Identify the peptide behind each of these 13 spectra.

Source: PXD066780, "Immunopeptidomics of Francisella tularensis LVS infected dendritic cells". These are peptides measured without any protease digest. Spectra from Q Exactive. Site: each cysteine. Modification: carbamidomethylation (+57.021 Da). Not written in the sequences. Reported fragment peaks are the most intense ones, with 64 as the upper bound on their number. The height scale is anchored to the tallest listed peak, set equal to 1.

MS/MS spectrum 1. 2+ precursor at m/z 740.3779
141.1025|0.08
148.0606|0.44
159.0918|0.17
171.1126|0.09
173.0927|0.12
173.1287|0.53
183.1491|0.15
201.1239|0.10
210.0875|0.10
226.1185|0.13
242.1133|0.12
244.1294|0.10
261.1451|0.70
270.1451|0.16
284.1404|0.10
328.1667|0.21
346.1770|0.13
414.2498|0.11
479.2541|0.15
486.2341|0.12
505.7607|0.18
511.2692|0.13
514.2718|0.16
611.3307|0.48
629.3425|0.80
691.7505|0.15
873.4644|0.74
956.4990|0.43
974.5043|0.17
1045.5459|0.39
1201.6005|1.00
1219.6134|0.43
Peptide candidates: {"KWVNTPFTASSIE": "firm, 99%"}
What each peak is:
148.0606,y1 +E
261.1451,y2 +I
414.2498,b3 +KWV
629.3425,b5 +NT
873.4644,b7 +PF
974.5043,b8 +T
1045.5459,b9 +A
1219.6134,b11 +SS
511.2692,b4-NH3
611.3307,b5-H2O
956.4990,b8-H2O
514.2718,b9-H2O^2
1201.6005,b11-H2O
173.0927,int TA
173.1287,int SI-CO
201.1239,int SI
328.1667,int TPF-H2O
346.1770,int TPF
159.0918,Imm-W

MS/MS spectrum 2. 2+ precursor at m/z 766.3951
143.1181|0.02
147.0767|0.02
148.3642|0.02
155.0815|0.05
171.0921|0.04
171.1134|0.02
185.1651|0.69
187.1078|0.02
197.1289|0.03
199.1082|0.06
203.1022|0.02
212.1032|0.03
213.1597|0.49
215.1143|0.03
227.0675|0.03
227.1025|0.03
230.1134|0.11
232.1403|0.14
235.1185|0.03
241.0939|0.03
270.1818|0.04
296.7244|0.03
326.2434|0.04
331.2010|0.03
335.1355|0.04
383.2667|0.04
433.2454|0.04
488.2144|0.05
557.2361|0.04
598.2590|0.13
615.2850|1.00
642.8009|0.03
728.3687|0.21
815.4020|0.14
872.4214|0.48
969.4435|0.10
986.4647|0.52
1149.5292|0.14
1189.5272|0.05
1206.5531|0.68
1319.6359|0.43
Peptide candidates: {"IVLGYNGSLPNGDRG": "firm, 99%"}
What each peak is:
232.1403,y2 +RG
615.2850,y6
728.3687,y7 +L
815.4020,y8 +S
872.4214,y9 +G
986.4647,y10 +N
1149.5292,y11 +Y
1206.5531,y12 +G
1319.6359,y13 +L
213.1597,b2 +IV
326.2434,b3 +L
383.2667,b4 +G
215.1143,y2-NH3
598.2590,y6-NH3
969.4435,y10-NH3
1189.5272,y12-NH3
185.1651,a2
143.1181,int LG-CO
171.1134,int LG
212.1032,int PN
270.1818,int VLG
335.1355,int GYN
433.2454,int VLGY

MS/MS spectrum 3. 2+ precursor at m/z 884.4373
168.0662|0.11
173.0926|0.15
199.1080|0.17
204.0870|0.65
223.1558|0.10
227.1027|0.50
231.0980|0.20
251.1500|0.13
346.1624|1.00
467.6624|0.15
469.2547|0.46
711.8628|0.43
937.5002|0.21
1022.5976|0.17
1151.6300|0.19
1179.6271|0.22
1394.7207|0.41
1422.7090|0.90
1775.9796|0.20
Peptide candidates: {"HLRFSAPQIENEPET": "good, 90%"}
What each peak is:
346.1624,y3 +PET
251.1500,b2 +HL
937.5002,b8
469.2547,b8^2
1179.6271,b10 +IE
1422.7090,b12 +NE
711.8628,b12^2
231.0980,y2-H2O
223.1558,a2
1151.6300,a10
1394.7207,a12
199.1080,int EP-CO
227.1027,int EP

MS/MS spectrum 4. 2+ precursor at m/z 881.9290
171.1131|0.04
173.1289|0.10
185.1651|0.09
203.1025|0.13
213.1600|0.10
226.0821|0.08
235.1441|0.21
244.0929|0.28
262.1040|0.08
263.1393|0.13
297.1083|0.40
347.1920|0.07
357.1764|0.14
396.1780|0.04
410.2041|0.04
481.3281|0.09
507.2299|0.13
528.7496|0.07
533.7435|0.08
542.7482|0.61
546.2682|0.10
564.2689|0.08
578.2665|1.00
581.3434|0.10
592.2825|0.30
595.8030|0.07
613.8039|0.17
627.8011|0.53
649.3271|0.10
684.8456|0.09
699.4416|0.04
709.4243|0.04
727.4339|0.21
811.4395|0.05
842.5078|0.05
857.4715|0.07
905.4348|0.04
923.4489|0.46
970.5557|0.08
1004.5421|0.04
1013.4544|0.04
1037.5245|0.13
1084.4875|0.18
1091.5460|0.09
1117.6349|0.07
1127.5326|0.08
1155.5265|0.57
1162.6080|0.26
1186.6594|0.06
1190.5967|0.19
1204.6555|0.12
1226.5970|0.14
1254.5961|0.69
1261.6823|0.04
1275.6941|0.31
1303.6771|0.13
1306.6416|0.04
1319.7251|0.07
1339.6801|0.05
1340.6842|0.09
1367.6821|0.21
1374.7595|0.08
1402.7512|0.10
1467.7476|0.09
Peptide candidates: {"APM(+15.99)YYRGSAAAVIVYD": "good, 90%"}
What each peak is:
297.1083,y2 +YD
396.1780,y3 +V
1013.4544,b9
507.2299,b9^2
1084.4875,b10 +A
542.7482,b10^2
1155.5265,b11 +A
578.2665,b11^2
1254.5961,b12 +V
627.8011,b12^2
1367.6821,b13 +I
533.7435,b10-H2O^2
1190.5967,b12-CH4SO
1303.6771,b13-CH4SO
1402.7512,b14-CH4SO
1127.5326,a11
1226.5970,a12
1339.6801,a13
171.1131,int AV
185.1651,int VI-CO
213.1600,int VI
235.1441,int VY-CO
263.1393,int VY

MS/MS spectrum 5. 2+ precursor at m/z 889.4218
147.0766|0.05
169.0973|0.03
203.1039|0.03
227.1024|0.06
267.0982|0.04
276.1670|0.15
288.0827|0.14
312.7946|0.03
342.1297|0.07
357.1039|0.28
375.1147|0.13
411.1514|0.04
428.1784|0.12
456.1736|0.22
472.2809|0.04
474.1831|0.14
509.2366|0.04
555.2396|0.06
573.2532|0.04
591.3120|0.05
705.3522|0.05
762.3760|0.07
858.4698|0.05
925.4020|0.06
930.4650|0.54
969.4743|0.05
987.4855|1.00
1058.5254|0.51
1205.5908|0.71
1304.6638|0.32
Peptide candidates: {"DGDSVVFAGPAGNSVETR": "firm, 99%"}
What each peak is:
276.1670,y2 +TR
591.3120,y5 +SVE
705.3522,y6 +N
762.3760,y7 +G
930.4650,y9 +PA
987.4855,y10 +G
1058.5254,y11 +A
1205.5908,y12 +F
1304.6638,y13 +V
288.0827,b3 +DGD
375.1147,b4 +S
474.1831,b5 +V
573.2532,b6 +V
969.4743,y10-H2O
357.1039,b4-H2O
456.1736,b5-H2O
555.2396,b6-H2O
169.0973,int PA

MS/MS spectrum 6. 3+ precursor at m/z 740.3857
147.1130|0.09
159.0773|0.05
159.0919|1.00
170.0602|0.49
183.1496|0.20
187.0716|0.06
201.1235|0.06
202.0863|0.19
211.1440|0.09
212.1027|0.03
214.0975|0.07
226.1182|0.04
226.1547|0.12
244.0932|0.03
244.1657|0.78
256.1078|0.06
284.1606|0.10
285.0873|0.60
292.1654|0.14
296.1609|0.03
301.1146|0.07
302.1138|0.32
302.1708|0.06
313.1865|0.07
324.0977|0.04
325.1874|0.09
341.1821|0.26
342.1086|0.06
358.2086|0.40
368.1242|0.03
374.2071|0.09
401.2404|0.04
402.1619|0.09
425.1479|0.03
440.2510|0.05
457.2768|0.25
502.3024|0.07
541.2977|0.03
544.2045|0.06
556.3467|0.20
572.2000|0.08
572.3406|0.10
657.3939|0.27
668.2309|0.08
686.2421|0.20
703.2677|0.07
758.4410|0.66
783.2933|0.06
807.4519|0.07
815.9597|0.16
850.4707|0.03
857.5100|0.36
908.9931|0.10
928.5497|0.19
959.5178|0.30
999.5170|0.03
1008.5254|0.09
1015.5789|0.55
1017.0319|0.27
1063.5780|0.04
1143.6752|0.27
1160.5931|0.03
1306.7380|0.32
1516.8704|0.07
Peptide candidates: {"WDTGENPIYKSAVTTVVNPK": "firm, 99%"}
What each peak is:
147.1130,y1 +K
244.1657,y2 +P
358.2086,y3 +N
457.2768,y4 +V
556.3467,y5 +V
657.3939,y6 +T
758.4410,y7 +T
857.5100,y8 +V
928.5497,y9 +A
1015.5789,y10 +S
1143.6752,y11 +K
572.3406,y11^2
1306.7380,y12 +Y
1516.8704,y14 +PI
815.9597,y15^2 +N
908.9931,y17^2 +GE
959.5178,y18^2 +T
1017.0319,y19^2 +D
302.1138,b2 +WD
703.2677,b6
226.1547,y2-H2O
341.1821,y3-NH3
440.2510,y4-NH3
807.4519,y15-NH3^2
1008.5254,y19-NH3^2
686.2421,b6-NH3
783.2933,b7-NH3
159.0773,int TG
183.1496,int PI-CO
187.0716,int GE
201.1235,int VT
211.1440,int PI
212.1027,int NP
244.0932,int EN
284.1606,int VTT-H2O
292.1654,int YK
301.1146,int GEN
302.1708,int VTT
313.1865,int VVN
325.1874,int NPI
374.2071,int PIY
401.2404,int VTTV
402.1619,int TGEN
502.3024,int PIYK
159.0919,Imm-W

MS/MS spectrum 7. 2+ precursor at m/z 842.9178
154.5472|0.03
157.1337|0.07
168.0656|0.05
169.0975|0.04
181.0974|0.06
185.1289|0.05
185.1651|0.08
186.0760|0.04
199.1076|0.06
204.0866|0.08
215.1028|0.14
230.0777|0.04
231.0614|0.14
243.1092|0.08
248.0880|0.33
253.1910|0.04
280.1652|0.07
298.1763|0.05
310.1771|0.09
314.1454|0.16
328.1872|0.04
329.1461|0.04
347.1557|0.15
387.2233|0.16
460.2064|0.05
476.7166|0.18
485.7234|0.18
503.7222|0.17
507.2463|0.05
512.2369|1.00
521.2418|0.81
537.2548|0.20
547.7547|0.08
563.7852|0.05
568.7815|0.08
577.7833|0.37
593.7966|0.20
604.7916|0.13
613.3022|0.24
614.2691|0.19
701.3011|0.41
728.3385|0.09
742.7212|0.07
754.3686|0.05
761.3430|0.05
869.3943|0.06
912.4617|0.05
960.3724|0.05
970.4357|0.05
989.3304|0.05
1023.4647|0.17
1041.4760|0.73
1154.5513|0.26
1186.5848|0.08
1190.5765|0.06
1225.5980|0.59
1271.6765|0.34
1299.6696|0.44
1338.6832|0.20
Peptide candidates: {"NQAYHSPATALAIVDN": "firm, 99%"}
What each peak is:
248.0880,y2 +DN
347.1557,y3 +V
243.1092,b2 +NQ
314.1454,b3 +A
614.2691,b5 +YH
701.3011,b6 +S
869.3943,b8 +PA
970.4357,b9 +T
485.7234,b9^2
1041.4760,b10 +A
521.2418,b10^2
1154.5513,b11 +L
577.7833,b11^2
1225.5980,b12 +A
613.3022,b12^2
1338.6832,b13 +I
230.0777,y2-H2O
231.0614,y2-NH3
329.1461,y3-H2O
476.7166,b9-H2O^2
1023.4647,b10-H2O
512.2369,b10-H2O^2
568.7815,b11-H2O^2
604.7916,b12-NH3^2
157.1337,int AL-CO
169.0975,int PA
185.1289,int AL
215.1028,int VD
328.1872,int IVD

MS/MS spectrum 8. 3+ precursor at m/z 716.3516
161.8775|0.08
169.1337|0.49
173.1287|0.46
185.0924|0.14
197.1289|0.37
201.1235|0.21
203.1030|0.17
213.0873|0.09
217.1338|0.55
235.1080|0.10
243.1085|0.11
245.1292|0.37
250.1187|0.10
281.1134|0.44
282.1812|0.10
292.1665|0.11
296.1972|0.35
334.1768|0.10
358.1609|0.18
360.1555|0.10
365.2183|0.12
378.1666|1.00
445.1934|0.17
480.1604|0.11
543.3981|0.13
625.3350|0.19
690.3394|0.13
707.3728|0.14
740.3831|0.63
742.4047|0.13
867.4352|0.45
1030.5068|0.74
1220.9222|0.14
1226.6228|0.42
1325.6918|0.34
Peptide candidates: {"YKSFVQNYPVVSIEDPFD": "good, 90%"}
What each peak is:
281.1134,y2 +FD
378.1666,y3 +P
292.1665,b2 +YK
625.3350,b5 +SFV
867.4352,b7 +QN
1030.5068,b8 +Y
1226.6228,b10 +PV
1325.6918,b11 +V
360.1555,y3-H2O
169.1337,int PV-CO
173.1287,int SI-CO
185.0924,int DP-CO
197.1289,int PV
201.1235,int SI
213.0873,int DP
217.1338,int PF-CO
235.1080,int SF
243.1085,int QN
245.1292,int PF
296.1972,int PVV
334.1768,int SFV
358.1609,int IED
445.1934,int SIED

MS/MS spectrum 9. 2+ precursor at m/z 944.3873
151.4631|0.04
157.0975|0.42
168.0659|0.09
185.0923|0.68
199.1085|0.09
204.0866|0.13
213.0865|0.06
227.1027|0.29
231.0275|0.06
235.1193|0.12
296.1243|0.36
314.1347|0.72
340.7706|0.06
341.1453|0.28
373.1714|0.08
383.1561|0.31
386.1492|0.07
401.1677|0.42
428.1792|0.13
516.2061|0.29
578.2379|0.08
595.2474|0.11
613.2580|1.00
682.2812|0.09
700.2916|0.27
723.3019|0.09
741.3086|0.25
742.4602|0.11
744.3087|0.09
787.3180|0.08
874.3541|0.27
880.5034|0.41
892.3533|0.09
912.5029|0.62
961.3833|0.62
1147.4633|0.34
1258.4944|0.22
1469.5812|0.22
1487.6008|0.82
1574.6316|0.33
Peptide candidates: {"SPESPDQWSSSSPHSASD": "firm, 99%"}
What each peak is:
516.2061,y5
700.2916,y7 +SP
787.3180,y8 +S
874.3541,y9 +S
961.3833,y10 +S
1147.4633,y11 +W
1487.6008,y14 +PDQ
744.3087,y14^2
1574.6316,y15 +S
185.0923,b2 +SP
314.1347,b3 +E
401.1677,b4 +S
741.3086,b7 +PDQ
682.2812,y7-H2O
1469.5812,y14-H2O
892.3533,y17-NH3^2
296.1243,b3-H2O
383.1561,b4-H2O
723.3019,b7-H2O
1258.4944,b12-NH3
157.0975,a2
373.1714,a4
199.1085,int PE-CO
213.0865,int PD
227.1027,int PE
235.1193,int PH
341.1453,int PDQ
428.1792,int SPDQ

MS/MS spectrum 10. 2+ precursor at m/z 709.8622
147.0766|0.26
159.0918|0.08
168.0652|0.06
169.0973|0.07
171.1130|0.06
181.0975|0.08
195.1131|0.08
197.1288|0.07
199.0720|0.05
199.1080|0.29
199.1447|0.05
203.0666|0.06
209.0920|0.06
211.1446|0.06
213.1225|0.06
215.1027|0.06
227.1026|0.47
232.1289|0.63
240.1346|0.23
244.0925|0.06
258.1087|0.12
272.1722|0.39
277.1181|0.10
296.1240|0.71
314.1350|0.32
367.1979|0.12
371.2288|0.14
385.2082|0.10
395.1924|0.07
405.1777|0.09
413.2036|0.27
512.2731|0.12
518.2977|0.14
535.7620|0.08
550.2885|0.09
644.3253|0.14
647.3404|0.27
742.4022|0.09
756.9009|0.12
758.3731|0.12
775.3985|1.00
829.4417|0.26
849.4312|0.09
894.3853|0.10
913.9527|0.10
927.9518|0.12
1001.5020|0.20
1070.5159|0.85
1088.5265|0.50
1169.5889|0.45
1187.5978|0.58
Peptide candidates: {"KEIFEQPESVVN": "firm, 99%"}
What each peak is:
232.1289,y2 +VN
644.3253,y6
371.2288,b3 +KEI
518.2977,b4 +F
647.3404,b5 +E
775.3985,b6 +Q
1001.5020,b8 +PE
1088.5265,b9 +S
1187.5978,b10 +V
215.1027,y2-NH3
240.1346,b2-H2O
758.3731,b6-NH3
1070.5159,b9-H2O
535.7620,b9-H2O^2
1169.5889,b10-H2O
199.1080,int PE-CO
199.1447,int VV
209.0920,int PE-H2O
227.1026,int PE
258.1087,int EQ
277.1181,int FE
296.1240,int PES-H2O
314.1350,int PES
405.1777,int FEQ
413.2036,int PESV
512.2731,int PESVV

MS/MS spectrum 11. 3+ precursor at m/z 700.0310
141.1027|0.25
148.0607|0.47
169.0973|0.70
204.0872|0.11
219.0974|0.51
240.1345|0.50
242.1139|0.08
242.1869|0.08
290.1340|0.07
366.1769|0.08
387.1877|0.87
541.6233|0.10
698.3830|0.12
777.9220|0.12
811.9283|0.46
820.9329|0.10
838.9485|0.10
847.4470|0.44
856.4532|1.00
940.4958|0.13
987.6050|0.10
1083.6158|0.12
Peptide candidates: {"IKADKADKAAASGPASASAPAAE": "good, 90%"}
What each peak is:
148.0607,y1 +E
219.0974,y2 +A
290.1340,y3 +A
387.1877,y4 +P
242.1869,b2 +IK
1083.6158,b11
698.3830,b15^2
820.9329,b18^2 +SAS
856.4532,b19^2 +A
940.4958,b21^2 +PA
811.9283,b18-H2O^2
847.4470,b19-H2O^2
141.1027,int PA-CO
169.0973,int PA
240.1345,int APA
242.1139,int SGP

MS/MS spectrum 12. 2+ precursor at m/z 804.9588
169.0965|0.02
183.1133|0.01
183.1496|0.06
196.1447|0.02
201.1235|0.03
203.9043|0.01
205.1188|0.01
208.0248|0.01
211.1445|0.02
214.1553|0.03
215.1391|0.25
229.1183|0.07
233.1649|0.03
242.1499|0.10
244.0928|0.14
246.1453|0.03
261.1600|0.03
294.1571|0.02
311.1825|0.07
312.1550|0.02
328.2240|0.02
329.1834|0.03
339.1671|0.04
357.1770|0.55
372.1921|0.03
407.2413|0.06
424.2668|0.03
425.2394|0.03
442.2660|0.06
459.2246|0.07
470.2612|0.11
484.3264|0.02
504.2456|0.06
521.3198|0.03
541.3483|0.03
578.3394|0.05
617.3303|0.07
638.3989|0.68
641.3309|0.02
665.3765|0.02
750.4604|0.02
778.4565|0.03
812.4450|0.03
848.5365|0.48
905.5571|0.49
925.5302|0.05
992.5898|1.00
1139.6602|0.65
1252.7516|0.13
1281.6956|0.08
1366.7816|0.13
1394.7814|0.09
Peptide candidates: {"LDQLFSGPLPGRLPV": "firm, 99%"}
What each peak is:
215.1391,y2 +PV
328.2240,y3 +L
484.3264,y4 +R
541.3483,y5 +G
638.3989,y6 +P
848.5365,y8 +PL
905.5571,y9 +G
992.5898,y10 +S
1139.6602,y11 +F
1252.7516,y12 +L
229.1183,b2 +LD
357.1770,b3 +Q
470.2612,b4 +L
617.3303,b5 +F
1281.6956,b12
1394.7814,b13 +L
339.1671,b3-H2O
201.1235,a2
329.1834,a3
442.2660,a4
1366.7816,a13
183.1496,int PL-CO
211.1445,int PL
214.1553,int QL-CO
233.1649,int LF-CO
242.1499,int QL
244.0928,int DQ
261.1600,int LF
311.1825,int PGR
424.2668,int LPGR
504.2456,int DQLF
521.3198,int PLPGR

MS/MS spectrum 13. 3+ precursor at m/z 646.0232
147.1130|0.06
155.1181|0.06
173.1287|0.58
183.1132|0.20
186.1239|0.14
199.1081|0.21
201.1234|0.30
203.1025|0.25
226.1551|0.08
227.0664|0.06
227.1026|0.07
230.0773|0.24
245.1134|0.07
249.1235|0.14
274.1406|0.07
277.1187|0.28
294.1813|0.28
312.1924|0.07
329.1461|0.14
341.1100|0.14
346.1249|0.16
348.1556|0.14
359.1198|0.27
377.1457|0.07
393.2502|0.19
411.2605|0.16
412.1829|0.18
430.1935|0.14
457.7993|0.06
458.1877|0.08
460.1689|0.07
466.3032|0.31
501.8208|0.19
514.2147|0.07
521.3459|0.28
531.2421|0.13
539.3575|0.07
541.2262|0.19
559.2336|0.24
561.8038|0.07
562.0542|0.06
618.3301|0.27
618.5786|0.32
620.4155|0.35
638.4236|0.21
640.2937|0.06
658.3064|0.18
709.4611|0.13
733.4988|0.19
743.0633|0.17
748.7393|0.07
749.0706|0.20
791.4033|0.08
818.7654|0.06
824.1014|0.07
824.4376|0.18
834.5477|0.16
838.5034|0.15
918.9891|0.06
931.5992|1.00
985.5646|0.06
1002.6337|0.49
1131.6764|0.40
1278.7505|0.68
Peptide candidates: {"VTEDNVFEAPTLVKVFK": "good, 90%"}
What each peak is:
147.1130,y1 +K
294.1813,y2 +F
393.2502,y3 +V
521.3459,y4 +K
620.4155,y5 +V
733.4988,y6 +L
834.5477,y7 +T
931.5992,y8 +P
466.3032,y8^2
1002.6337,y9 +A
501.8208,y9^2
1131.6764,y10 +E
1278.7505,y11 +F
918.9891,y16^2
201.1234,b2 +VT
559.2336,b5 +EDN
658.3064,b6 +V
183.1132,b2-H2O
541.2262,b5-H2O
640.2937,b6-H2O
173.1287,a2
531.2421,a5
199.1081,int PT
230.0773,int DN
249.1235,int FE-CO
277.1187,int FE
312.1924,int PTL
329.1461,int DNV
341.1100,int EDN-H2O
346.1249,int TED
348.1556,int FEA
359.1198,int EDN
411.2605,int PTLV
458.1877,int EDNV
460.1689,int TEDN
539.3575,int PTLVK
638.4236,int PTLVKV